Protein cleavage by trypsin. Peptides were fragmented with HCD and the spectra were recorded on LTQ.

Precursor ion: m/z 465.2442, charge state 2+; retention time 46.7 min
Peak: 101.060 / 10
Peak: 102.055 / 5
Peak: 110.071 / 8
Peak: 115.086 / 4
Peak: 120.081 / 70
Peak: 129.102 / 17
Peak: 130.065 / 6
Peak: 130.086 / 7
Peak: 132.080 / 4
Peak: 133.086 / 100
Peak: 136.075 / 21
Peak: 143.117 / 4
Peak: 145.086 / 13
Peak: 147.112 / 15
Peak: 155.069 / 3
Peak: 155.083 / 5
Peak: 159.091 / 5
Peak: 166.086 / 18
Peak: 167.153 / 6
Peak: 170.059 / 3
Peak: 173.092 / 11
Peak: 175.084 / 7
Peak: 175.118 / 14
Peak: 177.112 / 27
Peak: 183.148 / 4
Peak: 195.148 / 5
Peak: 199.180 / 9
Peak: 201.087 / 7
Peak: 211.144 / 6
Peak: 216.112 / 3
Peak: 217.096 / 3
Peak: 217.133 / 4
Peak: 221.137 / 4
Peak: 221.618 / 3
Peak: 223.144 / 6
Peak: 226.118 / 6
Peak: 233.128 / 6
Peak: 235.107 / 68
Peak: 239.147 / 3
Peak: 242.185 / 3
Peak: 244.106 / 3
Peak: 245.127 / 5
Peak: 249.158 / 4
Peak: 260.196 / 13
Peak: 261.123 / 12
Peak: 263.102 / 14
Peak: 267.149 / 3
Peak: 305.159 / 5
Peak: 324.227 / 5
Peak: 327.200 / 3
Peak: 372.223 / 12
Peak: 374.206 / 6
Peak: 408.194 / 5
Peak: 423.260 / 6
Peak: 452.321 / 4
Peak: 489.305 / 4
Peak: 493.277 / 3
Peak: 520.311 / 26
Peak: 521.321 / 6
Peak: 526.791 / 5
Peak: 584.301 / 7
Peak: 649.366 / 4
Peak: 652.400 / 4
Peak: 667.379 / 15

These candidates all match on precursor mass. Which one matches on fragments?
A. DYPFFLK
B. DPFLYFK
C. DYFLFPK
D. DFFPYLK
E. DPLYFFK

Selected: D, DFFPYLK. The b and y ions that match come to 2 for A, 1 for B, 1 for C, 6 for D and 1 for E.

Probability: 99%
Annotation:
120.08	F immonium
129.10	y1-H2O
130.09	y1-NH3
136.08	Y immonium
147.11	y1
235.11	a2
242.19	y2-H2O
260.20	y2
263.10	b2
374.21	int. PYL
408.19	int. FPY
423.26	y3
520.31	y4
667.38	y5